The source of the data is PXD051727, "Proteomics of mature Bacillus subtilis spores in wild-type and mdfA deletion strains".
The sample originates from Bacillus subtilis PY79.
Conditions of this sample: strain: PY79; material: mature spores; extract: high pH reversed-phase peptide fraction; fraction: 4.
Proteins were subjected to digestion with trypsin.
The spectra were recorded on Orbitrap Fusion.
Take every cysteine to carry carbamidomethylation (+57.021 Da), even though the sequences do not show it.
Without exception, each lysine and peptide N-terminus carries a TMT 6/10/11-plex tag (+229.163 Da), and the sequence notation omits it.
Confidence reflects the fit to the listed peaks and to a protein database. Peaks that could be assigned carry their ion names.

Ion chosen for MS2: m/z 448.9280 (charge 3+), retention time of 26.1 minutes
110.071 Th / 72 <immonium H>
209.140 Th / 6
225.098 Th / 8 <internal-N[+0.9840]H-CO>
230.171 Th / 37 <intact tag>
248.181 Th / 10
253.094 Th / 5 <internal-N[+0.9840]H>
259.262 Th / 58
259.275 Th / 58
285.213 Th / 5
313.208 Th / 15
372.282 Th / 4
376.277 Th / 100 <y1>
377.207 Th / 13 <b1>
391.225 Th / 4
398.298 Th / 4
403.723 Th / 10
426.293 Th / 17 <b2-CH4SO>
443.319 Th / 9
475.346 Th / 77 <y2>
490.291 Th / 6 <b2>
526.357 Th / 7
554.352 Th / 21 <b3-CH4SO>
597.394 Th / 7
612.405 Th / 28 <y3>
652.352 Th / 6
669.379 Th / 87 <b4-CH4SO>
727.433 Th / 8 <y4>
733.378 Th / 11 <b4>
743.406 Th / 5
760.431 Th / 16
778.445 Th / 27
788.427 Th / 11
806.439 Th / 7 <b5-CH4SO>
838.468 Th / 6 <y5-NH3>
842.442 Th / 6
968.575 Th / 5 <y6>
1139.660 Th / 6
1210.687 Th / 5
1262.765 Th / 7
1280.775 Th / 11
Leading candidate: M[+15.9949]LQN[+0.9840]HVK (confidence 99%)
Mods: oxidation on M1 and deamidation on N4
Elemental formula: C53[13C]8H103N13[15N]2O16S
Monoisotopic mass: 1343.7637 Da
Mass error: -1.1 ppm
Matched intensity: 63%
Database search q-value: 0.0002
Protein: Uncharacterized acyl--CoA ligase YtcI (ytcI, C0SPB0)
Residues: 479-485
Taxon: Bacillus subtilis
Order not fixed by the main ion series: none